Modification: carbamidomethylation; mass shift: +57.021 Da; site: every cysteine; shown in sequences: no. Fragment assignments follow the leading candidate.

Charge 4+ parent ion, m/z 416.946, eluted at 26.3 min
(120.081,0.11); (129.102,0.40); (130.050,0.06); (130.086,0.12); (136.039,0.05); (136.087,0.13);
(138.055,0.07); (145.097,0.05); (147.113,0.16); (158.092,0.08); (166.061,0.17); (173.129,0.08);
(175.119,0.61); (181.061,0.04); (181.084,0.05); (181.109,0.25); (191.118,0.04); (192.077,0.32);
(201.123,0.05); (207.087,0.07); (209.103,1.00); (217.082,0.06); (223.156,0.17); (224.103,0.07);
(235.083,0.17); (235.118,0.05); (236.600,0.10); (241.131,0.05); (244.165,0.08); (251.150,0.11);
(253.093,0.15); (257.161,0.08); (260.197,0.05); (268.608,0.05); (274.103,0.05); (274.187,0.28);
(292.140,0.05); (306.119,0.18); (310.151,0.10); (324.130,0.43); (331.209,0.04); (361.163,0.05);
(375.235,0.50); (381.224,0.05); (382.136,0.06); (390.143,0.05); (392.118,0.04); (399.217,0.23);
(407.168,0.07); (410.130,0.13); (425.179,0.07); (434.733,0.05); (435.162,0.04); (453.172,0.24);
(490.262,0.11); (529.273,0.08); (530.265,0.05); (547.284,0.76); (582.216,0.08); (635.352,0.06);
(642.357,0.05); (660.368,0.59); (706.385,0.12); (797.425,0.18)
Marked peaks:
158.09,y1-NH3
173.13,int(TV-CO)
175.12,y1
181.11,a2
201.12,int(TV)
209.10,b2
217.08,int(DT)
223.16,int(HI-CO)
251.15,int(HI)
253.09,int(HD)
257.16,y2-NH3
274.10,int(GDT)
274.19,y2
292.14,int(TAH-H2O)
306.12,b3-H2O
310.15,int(TAH)
324.13,b3
375.24,y3
382.14,int(HDE)
399.22,y7(2+)
425.18,a4
434.73,y8(2+)
435.16,b4-H2O
453.17,b4
490.26,y4
529.27,y5-H2O
547.28,y5
582.22,b5
642.36,y6-H2O
660.37,y6
797.43,y7
What it could be: {"AHDEENTAHIGDTVR": 0.99}
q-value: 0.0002
Residues the ladder does not order: A1-H2, N6-T7

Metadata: In terms of species, the sample is from Treponema denticola ATCC 35405. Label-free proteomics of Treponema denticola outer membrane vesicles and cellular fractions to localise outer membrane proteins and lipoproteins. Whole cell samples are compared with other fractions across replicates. Sample conditions: strain: ATCC 35405. Protein digestion was performed with trypsin. The mass spectrometer was Q Exactive.